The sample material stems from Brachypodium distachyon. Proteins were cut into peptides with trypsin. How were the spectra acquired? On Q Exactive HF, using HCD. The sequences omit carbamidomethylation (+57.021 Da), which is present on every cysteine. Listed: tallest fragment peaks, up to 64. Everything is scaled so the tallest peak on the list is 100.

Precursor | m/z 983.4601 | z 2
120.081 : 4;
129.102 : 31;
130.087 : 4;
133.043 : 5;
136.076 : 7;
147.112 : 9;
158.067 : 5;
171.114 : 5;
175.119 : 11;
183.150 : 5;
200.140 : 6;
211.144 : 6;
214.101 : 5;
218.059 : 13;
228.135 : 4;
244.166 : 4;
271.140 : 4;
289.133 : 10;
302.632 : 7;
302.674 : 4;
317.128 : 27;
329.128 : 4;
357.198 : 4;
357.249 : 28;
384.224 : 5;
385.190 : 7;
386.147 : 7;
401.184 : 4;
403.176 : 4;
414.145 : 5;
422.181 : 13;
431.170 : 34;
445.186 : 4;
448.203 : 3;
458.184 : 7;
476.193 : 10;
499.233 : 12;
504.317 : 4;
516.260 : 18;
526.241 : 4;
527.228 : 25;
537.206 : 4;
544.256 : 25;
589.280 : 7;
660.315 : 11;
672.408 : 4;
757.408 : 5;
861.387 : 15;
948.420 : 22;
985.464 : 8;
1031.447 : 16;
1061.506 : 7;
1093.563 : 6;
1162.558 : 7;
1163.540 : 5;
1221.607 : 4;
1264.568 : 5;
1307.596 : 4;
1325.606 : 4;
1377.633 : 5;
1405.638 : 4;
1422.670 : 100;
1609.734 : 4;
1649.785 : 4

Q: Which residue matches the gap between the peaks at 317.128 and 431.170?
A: The residue mass of asparagine (N) is 114.043, which matches the gap of 114.042.

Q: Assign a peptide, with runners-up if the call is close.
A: {"CGVNIPYTISPNIDCSR": "99%"}

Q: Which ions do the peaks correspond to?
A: 133.043 -> a1; 136.076 -> immonium Y; 175.119 -> y1; 183.150 -> internal IP-CO; 200.140 -> internal NI-CO; 211.144 -> internal IP; 218.059 -> b2; 228.135 -> internal NI; 271.140 -> internal GVN; 289.133 -> a3; 317.128 -> b3; 384.224 -> internal GVNI; 403.176 -> a4; 414.145 -> b4-NH3; 422.181 -> y3; 431.170 -> b4; 516.260 -> a5; 526.241 -> b5-H2O; 527.228 -> b5-NH3; 537.206 -> y4; 544.256 -> b5; 861.387 -> y7; 948.420 -> y8; 1061.506 -> y9; 1162.558 -> y10; 1307.596 -> y11-H2O; 1325.606 -> y11; 1405.638 -> y12-NH3; 1422.670 -> y12; 1649.785 -> y14
Probable second peptide in the scan: MKGPSMLQGSYNPAFPLK, 2+, precursor 983.50. Ions: 147.112 -> y1; 357.249 -> y3; 504.317 -> y4; 672.408 -> y6; 1093.563 -> y10